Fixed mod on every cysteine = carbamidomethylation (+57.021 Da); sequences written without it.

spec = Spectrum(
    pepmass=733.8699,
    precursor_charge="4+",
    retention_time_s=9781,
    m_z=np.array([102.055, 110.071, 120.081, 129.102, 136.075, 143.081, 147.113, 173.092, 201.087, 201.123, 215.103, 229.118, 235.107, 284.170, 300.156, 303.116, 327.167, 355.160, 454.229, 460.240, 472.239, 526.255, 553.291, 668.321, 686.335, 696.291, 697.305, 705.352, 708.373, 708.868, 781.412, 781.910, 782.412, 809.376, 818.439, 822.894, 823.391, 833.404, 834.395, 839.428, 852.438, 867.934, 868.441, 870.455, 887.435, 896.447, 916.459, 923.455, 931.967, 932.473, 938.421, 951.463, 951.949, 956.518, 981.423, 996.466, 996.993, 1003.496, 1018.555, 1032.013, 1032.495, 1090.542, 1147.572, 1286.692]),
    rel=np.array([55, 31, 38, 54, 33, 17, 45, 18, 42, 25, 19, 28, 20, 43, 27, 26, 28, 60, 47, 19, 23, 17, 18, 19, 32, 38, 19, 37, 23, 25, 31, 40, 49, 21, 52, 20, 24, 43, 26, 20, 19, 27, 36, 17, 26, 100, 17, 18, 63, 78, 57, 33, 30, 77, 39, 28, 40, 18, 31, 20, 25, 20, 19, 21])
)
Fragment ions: 102.06 [a1], 110.07 [imm. H], 120.08 [imm. F], 129.10 [y1-H2O], 136.08 [imm. Y], 143.08 [int. AA], 147.11 [y1], 173.09 [int. AE-CO], 201.09 [int. AE], 201.12 [int. DL-CO], 215.10 [int. VD], 229.12 [int. DL], 284.17 [y2], 300.16 [int. DLA], 355.16 [b4-H2O], 454.23 [b5-H2O], 460.24 [int. ETTK], 472.24 [b5], 553.29 [b6-H2O], 668.32 [b7-H2O], 686.34 [b7], 708.37 [y12++], 781.41 [b8-H2O], 781.91 [y13++], 782.41 [y13++ isotope], 839.43 [y14++], 852.44 [b9-H2O], 867.93 [y15++], 868.44 [y15++ isotope], 870.46 [b9], 887.44 [y16-H2O++], 896.45 [y16++], 923.46 [y17-NH3++], 931.97 [y17++], 932.47 [y17++ isotope], 956.52 [y8], 1032.01 [y19++], 1286.69 [y11]
Top candidate: EGSVVVDLAAEAGGN(deam)FETTKPGELYIHK
P(correct): 0.90
Mods: deamidation on N15
Molecular formula: C130H202N32O45
Explained intensity: 64%
Protein's organism: Homo sapiens
Measured neutral mass: 2931.450 Da

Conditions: Source species: Homo sapiens. Conditions of this sample: method: Q Exactive, LC-MS/MS. Protease used: trypsin. Note that fragmentation was by HCD.